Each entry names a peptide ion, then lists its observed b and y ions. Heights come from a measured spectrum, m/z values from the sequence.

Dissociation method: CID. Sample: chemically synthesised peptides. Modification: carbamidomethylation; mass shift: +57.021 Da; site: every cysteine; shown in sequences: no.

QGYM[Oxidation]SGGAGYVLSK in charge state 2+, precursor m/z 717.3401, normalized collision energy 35
1. 234.145=23 y_2
2. 347.229=39 y_3
3. 349.151=10 b_3
4. 369.213=1 y_7²⁺
5. 426.235=1 y_9²⁺
6. 446.297=38 y_4
7. 469.751=1 y_10²⁺
8. 496.186=6 b_4
9. 543.268=11 y_11²⁺
10. 583.218=5 b_5
11. 609.361=11 y_5
12. 624.800=22 y_12²⁺
13. 640.240=4 b_6
14. 653.311=3 y_13²⁺
15. 666.382=63 y_6
16. 697.261=2 b_7
17. 737.419=20 y_7
18. 768.298=3 b_8
19. 794.441=34 y_8
20. 825.320=1 b_9
21. 851.462=69 y_9
22. 938.494=100 y_10
23. 988.383=7 b_10
24. 1085.530=19 y_11
25. 1087.451=10 b_11
26. 1200.535=9 b_12
27. 1248.593=5 y_12
28. 1287.567=4 b_13
29. 1305.614=2 y_13

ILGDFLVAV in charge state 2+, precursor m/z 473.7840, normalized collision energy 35
1. 189.123=54 y_2
2. 227.175=10 b_2
3. 284.197=3 b_3
4. 288.192=20 y_3
5. 399.224=29 b_4
6. 401.276=94 y_4
7. 546.292=13 b_5
8. 548.344=4 y_5
9. 659.376=43 b_6
10. 720.393=6 y_7
11. 758.445=98 b_7
12. 829.482=100 b_8
13. 833.477=5 y_8

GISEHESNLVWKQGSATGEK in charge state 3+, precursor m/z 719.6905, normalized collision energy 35
1. 253.134=1 y_5²⁺
2. 258.145=5 b_3
3. 276.155=3 y_2
4. 325.161=1 y_7²⁺
5. 327.148=1 b_6²⁺
6. 333.177=7 y_3
7. 387.187=4 b_4
8. 389.190=4 y_8²⁺
9. 427.686=1 b_8²⁺
10. 434.225=10 y_4
11. 453.238=24 y_9²⁺
12. 484.228=8 b_9²⁺
13. 505.262=11 y_5
14. 524.246=17 b_5
15. 533.762=9 b_10²⁺
16. 546.278=59 y_10²⁺
17. 592.294=21 y_6
18. 626.801=15 b_11²⁺
19. 649.315=76 y_7
20. 652.354=5 y_12²⁺
21. 653.289=74 b_6
22. 690.849=4 b_12²⁺
23. 709.375=11 y_13²⁺
24. 740.321=6 b_7
25. 752.891=25 y_14²⁺
26. 754.878=23 b_13²⁺
27. 777.374=100 y_8
28. 783.389=10 b_14²⁺
29. 817.413=47 y_15²⁺
30. 854.364=16 b_8
31. 862.424=6 b_16²⁺
32. 905.469=57 y_9
33. 912.947=4 b_17²⁺
34. 941.458=9 b_18²⁺
35. 950.463=23 y_17²⁺
36. 967.448=52 b_9
37. 993.979=86 y_18²⁺
38. 1005.979=27 b_19²⁺
39. 1050.521=7 y_19²⁺
40. 1066.516=82 b_10
41. 1091.548=52 y_10
42. 1190.616=7 y_11
43. 1252.596=39 b_11
44. 1380.691=7 b_12
45. 1504.775=1 y_14
46. 1565.771=1 b_14

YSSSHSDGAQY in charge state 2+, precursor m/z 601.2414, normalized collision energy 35
1. 182.081=6 y_1
2. 251.103=5 b_2
3. 310.140=9 y_2
4. 325.132=1 b_6²⁺
5. 338.135=1 b_3
6. 381.177=1 y_3
7. 382.646=1 b_7²⁺
8. 389.162=1 y_7²⁺
9. 411.157=2 b_8²⁺
10. 425.167=1 b_4
11. 432.678=6 y_8²⁺
12. 438.198=3 y_4
13. 446.675=8 b_9²⁺
14. 476.194=1 y_9²⁺
15. 510.704=100 b_10²⁺
16. 519.710=2 y_10²⁺
17. 553.225=2 y_5
18. 562.226=5 b_5
19. 640.257=3 y_6
20. 649.258=2 b_6
21. 764.285=8 b_7
22. 777.316=1 y_7
23. 821.306=5 b_8
24. 864.348=2 y_8
25. 892.343=36 b_9
26. 951.380=9 y_9
27. 1020.402=28 b_10
28. 1038.412=2 y_10

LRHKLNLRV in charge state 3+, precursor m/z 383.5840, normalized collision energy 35
1. 118.086=4 y_1
2. 194.139=1 y_3²⁺
3. 204.129=2 b_3²⁺
4. 251.161=2 y_4²⁺
5. 268.177=86 b_4²⁺
6. 270.192=12 b_2
7. 274.187=4 y_2
8. 307.703=5 y_5²⁺
9. 324.719=100 b_5²⁺
10. 371.750=58 y_6²⁺
11. 387.271=5 y_3
12. 407.251=17 b_3
13. 438.282=4 b_7²⁺
14. 440.280=18 y_7²⁺
15. 501.314=68 y_4
16. 516.333=13 b_8²⁺
17. 518.330=5 y_8²⁺
18. 535.346=17 b_4
19. 614.398=37 y_5
20. 648.430=4 b_5
21. 742.493=1 y_6
22. 762.473=1 b_6
23. 875.557=1 b_7